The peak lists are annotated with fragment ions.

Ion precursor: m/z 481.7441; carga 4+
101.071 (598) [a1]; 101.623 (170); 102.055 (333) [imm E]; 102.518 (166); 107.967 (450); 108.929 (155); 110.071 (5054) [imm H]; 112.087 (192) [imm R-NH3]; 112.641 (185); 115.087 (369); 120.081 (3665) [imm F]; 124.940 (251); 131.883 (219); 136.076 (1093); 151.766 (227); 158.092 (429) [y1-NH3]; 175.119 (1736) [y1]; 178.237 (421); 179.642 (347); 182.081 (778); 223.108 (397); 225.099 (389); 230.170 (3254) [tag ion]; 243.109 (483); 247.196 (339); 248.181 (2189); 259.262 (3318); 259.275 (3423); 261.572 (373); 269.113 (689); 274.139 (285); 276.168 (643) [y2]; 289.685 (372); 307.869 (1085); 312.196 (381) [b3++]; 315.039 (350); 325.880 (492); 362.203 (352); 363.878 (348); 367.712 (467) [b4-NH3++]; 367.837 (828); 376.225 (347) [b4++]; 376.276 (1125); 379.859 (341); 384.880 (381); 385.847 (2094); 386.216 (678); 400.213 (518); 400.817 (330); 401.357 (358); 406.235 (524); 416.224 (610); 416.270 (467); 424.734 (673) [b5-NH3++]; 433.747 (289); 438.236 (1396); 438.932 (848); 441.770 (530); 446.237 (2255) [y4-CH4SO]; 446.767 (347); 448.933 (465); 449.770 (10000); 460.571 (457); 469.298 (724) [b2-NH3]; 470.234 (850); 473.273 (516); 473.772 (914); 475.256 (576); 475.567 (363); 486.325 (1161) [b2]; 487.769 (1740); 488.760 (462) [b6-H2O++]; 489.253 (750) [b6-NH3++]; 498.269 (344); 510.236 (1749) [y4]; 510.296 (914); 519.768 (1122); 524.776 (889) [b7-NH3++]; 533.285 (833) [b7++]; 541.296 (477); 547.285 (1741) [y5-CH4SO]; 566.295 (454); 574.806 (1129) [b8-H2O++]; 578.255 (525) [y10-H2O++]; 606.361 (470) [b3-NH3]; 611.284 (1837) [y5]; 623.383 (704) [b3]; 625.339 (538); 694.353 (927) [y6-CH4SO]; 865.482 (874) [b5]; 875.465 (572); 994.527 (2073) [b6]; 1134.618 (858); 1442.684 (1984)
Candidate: QK[+229.1629]HQNEATFTSM[+15.9949]TR (99%)
PTMs: a TMT 6/10/11-plex tag on K2 and oxidation on M12
Theoretical neutral mass: 1922.9471 Da
Mass error: +0.1 ppm
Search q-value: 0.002
Residues whose order the peaks leave open: Q1-K2, T8-F9, S11-M12

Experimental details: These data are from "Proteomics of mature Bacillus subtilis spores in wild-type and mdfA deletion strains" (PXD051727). The biological material was derived from Bacillus subtilis PY79. Experimental condition: strain: PY79; material: mature spores; extract: high pH reversed-phase peptide fraction; fraction: 3. The proteins were cleaved with trypsin. Source instrument: Orbitrap Fusion.